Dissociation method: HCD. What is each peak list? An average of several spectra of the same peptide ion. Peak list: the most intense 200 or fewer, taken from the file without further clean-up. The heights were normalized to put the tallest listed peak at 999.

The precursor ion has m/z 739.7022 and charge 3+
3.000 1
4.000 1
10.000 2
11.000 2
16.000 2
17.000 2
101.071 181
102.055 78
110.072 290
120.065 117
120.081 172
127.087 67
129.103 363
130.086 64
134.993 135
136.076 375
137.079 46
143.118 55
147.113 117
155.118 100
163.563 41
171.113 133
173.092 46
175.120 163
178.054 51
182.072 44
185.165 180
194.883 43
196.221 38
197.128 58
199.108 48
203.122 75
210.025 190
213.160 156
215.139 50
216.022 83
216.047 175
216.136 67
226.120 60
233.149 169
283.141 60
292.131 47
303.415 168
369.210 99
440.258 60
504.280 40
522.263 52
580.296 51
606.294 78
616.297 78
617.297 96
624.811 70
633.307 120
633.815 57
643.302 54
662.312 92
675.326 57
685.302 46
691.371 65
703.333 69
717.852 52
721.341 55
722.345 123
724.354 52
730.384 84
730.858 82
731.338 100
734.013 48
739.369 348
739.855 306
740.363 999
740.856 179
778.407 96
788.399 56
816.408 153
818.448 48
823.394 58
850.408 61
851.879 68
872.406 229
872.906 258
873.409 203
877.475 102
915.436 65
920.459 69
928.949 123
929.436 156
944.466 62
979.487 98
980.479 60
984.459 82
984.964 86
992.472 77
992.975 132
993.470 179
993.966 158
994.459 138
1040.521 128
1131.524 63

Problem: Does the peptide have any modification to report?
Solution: None.

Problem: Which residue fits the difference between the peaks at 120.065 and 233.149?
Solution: A gap of 113.084 fits leucine or isoleucine (L/I), residue mass 113.084.

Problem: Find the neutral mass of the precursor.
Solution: 2216.085 Da; that is (m/z − 1.00728) times 3.

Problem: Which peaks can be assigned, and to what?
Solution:
  101.071 immonium Q
  102.055 y1-18
  120.065 y1
  136.076 immonium Y
  137.079 immonium Y M+1
  199.108 b2-17
  215.139 y2-18
  216.136 b2
  233.149 y2
  616.297 b6
  675.326 a7
  703.333 b7
  816.408 b8
  872.406 b15(2+)
  872.906 b15(2+) M+1
  873.409 b15(2+) M+2
  928.949 b16(2+)
  929.436 b16(2+) M+1
  979.487 b9
  980.479 b9 M+1
  984.459 b17-17(2+)
  984.964 b17-17(2+) M+1
  992.472 y17-18(2+)
  992.975 b17(2+)
  993.470 b17(2+) M+1
  993.966 b17(2+) M+2
  994.459 b17(2+) M+3
  1040.521 b18-18(2+)

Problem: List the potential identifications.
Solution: SKAEAESLYQSKYEELQIT [99%]

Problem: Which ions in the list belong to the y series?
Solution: y1 and y2.

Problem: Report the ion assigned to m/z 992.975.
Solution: Peak at m/z 992.975, assigned b17(2+): the first 17 residues (SKAEAESLYQSKYEELQ), charge 2+.

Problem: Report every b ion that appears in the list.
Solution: b2, b6, b7, b8, b9, b15, b16 and b17.